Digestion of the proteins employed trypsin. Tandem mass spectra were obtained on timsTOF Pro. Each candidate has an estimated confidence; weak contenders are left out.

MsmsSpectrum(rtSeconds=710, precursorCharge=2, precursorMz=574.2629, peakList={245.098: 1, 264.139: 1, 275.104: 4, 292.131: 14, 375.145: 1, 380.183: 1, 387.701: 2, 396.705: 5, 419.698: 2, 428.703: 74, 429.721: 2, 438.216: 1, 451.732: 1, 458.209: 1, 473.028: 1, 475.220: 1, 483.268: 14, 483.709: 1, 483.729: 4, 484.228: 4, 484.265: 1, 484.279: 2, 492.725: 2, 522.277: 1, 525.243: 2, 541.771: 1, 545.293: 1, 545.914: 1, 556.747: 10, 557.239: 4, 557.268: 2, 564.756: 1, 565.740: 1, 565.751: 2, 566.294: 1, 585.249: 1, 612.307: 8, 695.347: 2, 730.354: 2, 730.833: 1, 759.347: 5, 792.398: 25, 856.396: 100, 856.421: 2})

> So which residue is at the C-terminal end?
The residue is arginine (R).

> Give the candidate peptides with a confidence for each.
1) YQPM(+15.99)Q(+0.98)PNPR (almost certain)

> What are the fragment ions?
m/z 264.139: a2
m/z 275.104: b2-NH3
m/z 292.131: b2
m/z 380.183: y6++
m/z 396.705: y7-CH4SO++
m/z 428.703: y7++
m/z 483.268: y4
m/z 484.228: y8-NH3++
m/z 492.725: y8++
m/z 565.751: parent-NH3++
m/z 612.307: y5
m/z 695.347: y6-CH4SO
m/z 759.347: y6
m/z 792.398: y7-CH4SO
m/z 856.396: y7

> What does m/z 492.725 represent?
The ion observed at m/z 492.725 is y8++. It represents the last 8 residues (QPMQPNPR), charge 2+.

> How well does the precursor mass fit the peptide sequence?
Taking 574.2637 as the calculated m/z, the error equals -1.3 ppm.

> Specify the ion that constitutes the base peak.
That's y7 at m/z 856.396, in other words the last 7 residues (PMQPNPR), charge 1+.